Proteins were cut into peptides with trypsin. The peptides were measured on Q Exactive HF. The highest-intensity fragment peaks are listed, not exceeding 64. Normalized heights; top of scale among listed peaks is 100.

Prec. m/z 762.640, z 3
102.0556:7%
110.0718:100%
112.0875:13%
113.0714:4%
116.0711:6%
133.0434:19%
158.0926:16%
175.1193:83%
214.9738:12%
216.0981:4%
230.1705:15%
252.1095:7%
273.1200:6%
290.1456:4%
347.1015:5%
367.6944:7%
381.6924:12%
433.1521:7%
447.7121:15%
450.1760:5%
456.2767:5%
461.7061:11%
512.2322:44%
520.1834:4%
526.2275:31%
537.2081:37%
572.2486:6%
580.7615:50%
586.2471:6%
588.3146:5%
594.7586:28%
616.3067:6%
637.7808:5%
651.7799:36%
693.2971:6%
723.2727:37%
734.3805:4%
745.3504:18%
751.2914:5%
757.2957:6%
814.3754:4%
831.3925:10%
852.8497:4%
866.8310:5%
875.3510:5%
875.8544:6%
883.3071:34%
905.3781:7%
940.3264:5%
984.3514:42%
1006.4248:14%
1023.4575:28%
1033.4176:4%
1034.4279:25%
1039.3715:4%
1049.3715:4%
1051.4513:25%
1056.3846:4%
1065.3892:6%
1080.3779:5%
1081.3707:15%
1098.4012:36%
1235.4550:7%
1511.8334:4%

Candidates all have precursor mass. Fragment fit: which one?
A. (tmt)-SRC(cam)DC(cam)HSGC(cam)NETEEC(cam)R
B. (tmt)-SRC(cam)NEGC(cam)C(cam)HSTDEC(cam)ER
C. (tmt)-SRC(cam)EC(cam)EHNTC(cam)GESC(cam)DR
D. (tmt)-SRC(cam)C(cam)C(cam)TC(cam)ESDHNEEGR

C, i.e. (tmt)-SRC(cam)EC(cam)EHNTC(cam)GESC(cam)DR.

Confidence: high, 99%
Labelled peaks: 102.0556 is Imm-E | 110.0718 is Imm-H | 112.0875 is Imm-R-NH3 | 133.0434 is Imm-C(cam) | 158.0926 is y1-NH3+ | 175.1193 is y1+ | 216.0981 is internal NT | 230.1705 is cleaved tag | 252.1095 is internal HN | 273.1200 is y2-NH3+ | 290.1456 is y2+ | 347.1015 is internal C(cam)GE | 381.6924 is b4++ | 433.1521 is y3-NH3+ | 450.1760 is y3+ | 456.2767 is b2-NH3+ | 461.7061 is b5++ | 520.1834 is y4-NH3+ | 526.2275 is b6++ | 537.2081 is y4+ | 586.2471 is b7-NH3++ | 594.7586 is b7++ | 616.3067 is b3-NH3+ | 651.7799 is b8++ | 693.2971 is b9-H2O++ | 723.2727 is y6+ | 745.3504 is b4-NH3+ | 866.8310 is b12-NH3++ | 875.3510 is b12++ | 875.8544 is b12++ 13C | 883.3071 is y7+ | 905.3781 is b5-NH3+ | 984.3514 is y8+ | 1023.4575 is a6+ | 1034.4279 is b6-NH3+ | 1051.4513 is b6+ | 1080.3779 is y9-H2O+ | 1081.3707 is y9-NH3+ | 1098.4012 is y9+ | 1235.4550 is y10+